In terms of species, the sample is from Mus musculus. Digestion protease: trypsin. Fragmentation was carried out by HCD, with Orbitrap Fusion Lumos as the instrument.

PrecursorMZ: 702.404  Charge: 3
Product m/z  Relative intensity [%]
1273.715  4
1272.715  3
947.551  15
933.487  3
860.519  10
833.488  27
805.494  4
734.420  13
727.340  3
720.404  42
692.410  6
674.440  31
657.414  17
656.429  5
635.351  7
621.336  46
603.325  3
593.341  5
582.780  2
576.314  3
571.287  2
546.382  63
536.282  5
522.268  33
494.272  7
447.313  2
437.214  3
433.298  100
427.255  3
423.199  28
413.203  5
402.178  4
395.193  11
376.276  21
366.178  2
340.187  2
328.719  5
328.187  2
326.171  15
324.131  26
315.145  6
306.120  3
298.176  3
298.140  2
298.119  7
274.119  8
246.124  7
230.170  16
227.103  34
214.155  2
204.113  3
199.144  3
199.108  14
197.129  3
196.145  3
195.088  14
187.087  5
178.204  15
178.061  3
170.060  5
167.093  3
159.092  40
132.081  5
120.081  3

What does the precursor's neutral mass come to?
2104.190 Da. Working: subtract the proton mass 1.00728 from the m/z, then multiply by 3.

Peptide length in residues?
17 residues in total.

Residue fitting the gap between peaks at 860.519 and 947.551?
Gap 87.032: serine (S), residue mass 87.032.

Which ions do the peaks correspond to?
376.276 -> y1; 433.298 -> y2; 546.382 -> y3; 674.440 -> y4; 860.519 -> y5; 947.551 -> y6; 1272.715 -> y9; 195.088 -> b2; 324.131 -> b3; 423.199 -> b4; 522.268 -> b5; 621.336 -> b6; 720.404 -> b7; 833.488 -> b8; 656.429 -> y4-H2O; 657.414 -> y4-NH3; 734.420 -> y11-NH3++; 306.120 -> b3-H2O; 603.325 -> b6-H2O; 167.093 -> a2; 494.272 -> a5; 593.341 -> a6; 692.410 -> a7; 805.494 -> a8; 199.108 -> PE-CO internal; 199.144 -> VV internal; 227.103 -> PE internal; 246.124 -> SW-CO internal; 274.119 -> SW internal; 315.145 -> WQ internal; 326.171 -> PEV internal; 328.187 -> EVV internal; 340.187 -> IPE internal; 366.178 -> HEV internal; 402.178 -> SWQ internal; 413.203 -> PEVS internal; 427.255 -> EVVV internal; 727.340 -> PEVSWQ internal; 159.092 -> imm. W; 230.170 -> cleaved tag; 1273.715 -> y9 13C

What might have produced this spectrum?
GHEVVVVIPEVSWQLGK(tmt)
How sure: firm, 99%
Next best: -

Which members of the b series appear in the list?
b2, b3, b4, b5, b6, b7 and b8.

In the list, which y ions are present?
y1, y2, y3, y4, y5, y6 and y9.

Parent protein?
UDP-glucuronosyltransferase 1A9 (Ugt1a9, Q62452), residues 50 to 66.

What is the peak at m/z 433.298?
Peak at m/z 433.298, assigned y2: the last 2 residues (GK), charge 1+.